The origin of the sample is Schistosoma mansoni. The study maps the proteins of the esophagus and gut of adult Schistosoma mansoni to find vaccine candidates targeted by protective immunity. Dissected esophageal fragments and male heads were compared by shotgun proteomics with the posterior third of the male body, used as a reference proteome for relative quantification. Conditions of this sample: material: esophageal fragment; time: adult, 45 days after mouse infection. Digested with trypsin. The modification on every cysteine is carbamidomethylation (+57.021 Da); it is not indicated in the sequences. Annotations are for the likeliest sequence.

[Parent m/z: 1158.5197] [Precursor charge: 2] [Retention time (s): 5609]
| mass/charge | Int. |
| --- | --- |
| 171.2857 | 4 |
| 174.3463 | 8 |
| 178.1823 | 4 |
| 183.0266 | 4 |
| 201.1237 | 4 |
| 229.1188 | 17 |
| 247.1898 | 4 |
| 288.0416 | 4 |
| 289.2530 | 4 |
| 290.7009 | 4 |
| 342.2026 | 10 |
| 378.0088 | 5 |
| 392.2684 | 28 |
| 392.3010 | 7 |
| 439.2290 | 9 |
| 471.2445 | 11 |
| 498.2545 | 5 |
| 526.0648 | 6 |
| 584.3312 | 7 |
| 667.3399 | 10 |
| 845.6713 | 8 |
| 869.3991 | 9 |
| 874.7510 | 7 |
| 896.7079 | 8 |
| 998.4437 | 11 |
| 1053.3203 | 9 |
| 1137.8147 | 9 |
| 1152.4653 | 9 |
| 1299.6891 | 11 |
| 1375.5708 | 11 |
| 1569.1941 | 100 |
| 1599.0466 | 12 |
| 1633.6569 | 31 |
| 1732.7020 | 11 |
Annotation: 201.12 -> a2+ | 229.12 -> b2+ | 342.20 -> b3+ | 439.23 -> y3+ | 471.24 -> b4+ | 584.33 -> b5+ | 667.34 -> y5+ | 869.40 -> y7+ | 998.44 -> y8+ | 1375.57 -> y11+ | 1633.66 -> y13+ | 1732.70 -> y14+
Assignment: DLLELVEEDFDESDLDYTR
Assignment confidence: secure, 99%
Mods: none
Monoisotopic mass: 2315.0329 Da
Share of listed intensity explained: 35%
Bonds covered: 10 of 18
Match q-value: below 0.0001
From protein: Putative calbindin-32 (G4VK91)
Residues: 267-285
Organism: Schistosoma mansoni
Precursor neutral mass: 2315.025 Da